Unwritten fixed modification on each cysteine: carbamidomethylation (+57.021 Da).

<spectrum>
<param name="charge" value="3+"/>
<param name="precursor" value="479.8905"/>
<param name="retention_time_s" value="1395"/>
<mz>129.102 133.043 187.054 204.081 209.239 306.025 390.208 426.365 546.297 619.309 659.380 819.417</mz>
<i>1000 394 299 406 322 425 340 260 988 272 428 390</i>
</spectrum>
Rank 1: CASGDKCIGVTNR
Match confidence: 0.90
Modifications: only the fixed ones
Calculated monoisotopic mass: 1436.6500 Da
Precursor error: -0.3 ppm
Intensity explained: 53%
Measured neutral mass: 1436.650 Da
Order not shown by the fragments: C1-K6, G9-V10, T11-R13
Marked peaks:
mz,ion
133.043,a1+
204.081,a2+
390.208,y3+
546.297,y5+
659.380,y6+
819.417,y7+

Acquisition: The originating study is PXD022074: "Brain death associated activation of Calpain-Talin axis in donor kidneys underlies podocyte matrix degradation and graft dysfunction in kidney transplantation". The sample comes from Homo sapiens. Recorded for this sample: run type: fraction series; material: kidney cortex biopsy, pooled; fraction: gel slice 02. Digest: trypsin. The spectra were recorded on Q Exactive HF.